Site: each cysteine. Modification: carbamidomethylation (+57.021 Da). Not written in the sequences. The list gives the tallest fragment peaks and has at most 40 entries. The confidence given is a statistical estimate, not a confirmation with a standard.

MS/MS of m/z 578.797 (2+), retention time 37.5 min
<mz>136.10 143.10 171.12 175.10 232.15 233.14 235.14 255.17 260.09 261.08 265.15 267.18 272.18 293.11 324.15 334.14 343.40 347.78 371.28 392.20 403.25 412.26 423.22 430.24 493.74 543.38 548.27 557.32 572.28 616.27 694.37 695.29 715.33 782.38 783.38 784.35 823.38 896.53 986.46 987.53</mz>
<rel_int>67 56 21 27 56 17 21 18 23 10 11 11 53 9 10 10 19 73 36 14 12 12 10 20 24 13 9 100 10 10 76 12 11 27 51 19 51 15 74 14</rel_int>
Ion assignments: 175.10 = y1 | 272.18 = y2 | 371.28 = y3 | 557.32 = y4 | 694.37 = y5 | 347.78 = y5^2 | 823.38 = y6 | 412.26 = y6^2 | 986.46 = y7 | 493.74 = y7^2 | 543.38 = y8^2 | 171.12 = b2 | 334.14 = b3 | 255.17 = y2-NH3 | 403.25 = y6-H2O^2 | 143.10 = a2 | 572.28 = a5 | 136.10 = imm(Y) | 695.29 = y5 M+1 | 987.53 = y7 M+1
Candidates, best first:
1. AVYEHWVPR (prob. 99%)
Modified residues: none
Explained intensity: 67%
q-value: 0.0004
Organism: Homo sapiens
Measured neutral mass: 1155.579 Da
Residues the ladder does not order: none

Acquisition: Taxon: Homo sapiens. Sample details: run type: fraction series; strain: HCCLM3; material: cultured cells; health: hepatocellular carcinoma; medium: DMEM with 10% fetal bovine serum; extract: whole-cell lysate tryptic peptides, high-pH reversed-phase fractionated; fraction: 4. Protease used: trypsin. MS instrument: Q Exactive HF | fragmentation: HCD. Low-resolution MS/MS; allow 0.5 m/z on fragment masses.